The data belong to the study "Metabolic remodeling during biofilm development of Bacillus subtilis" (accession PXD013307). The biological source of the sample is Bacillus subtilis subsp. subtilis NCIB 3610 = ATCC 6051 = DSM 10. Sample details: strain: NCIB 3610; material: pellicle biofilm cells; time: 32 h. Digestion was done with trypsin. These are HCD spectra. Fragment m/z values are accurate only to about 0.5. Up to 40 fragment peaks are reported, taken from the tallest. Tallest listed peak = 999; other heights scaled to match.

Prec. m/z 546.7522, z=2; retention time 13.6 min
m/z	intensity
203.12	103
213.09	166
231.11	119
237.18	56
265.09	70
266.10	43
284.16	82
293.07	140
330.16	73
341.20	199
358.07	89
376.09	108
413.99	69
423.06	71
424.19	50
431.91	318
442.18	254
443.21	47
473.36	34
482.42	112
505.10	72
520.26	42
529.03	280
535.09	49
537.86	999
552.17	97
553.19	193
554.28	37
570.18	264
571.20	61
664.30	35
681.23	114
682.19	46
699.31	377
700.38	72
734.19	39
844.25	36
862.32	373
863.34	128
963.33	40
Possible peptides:
1. ETYEQTGHK [0.99]
Mods: none
Chemical formula: C46H69N13O18
Matched intensity: 79%
Cleavages seen: 7 of 8
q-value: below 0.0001
From protein: 2,3-diketo-5-methylthiopentyl-1-phosphate enolase (mtnW, O31666)
Location: 193-201
Organism: Bacillus subtilis
Measured neutral mass: 1091.490 Da
Residues the ladder does not order: H8-K9
Fragment assignments:
- 203.12: a2
- 213.09: b2-H2O
- 231.11: b2
- 284.16: y2
- 341.20: y3
- 376.09: b3-H2O
- 431.91: y7(2+)
- 442.18: y4
- 443.21: y4 isotope
- 482.42: y8(2+)
- 505.10: b4-H2O
- 537.86: precursor-H2O(2+)
- 552.17: y5-H2O
- 553.19: y5-NH3
- 554.28: y5-NH3 isotope
- 570.18: y5
- 571.20: y5 isotope
- 681.23: y6-H2O
- 699.31: y6
- 700.38: y6 isotope
- 734.19: b6-H2O
- 862.32: y7
- 863.34: y7 isotope
- 963.33: y8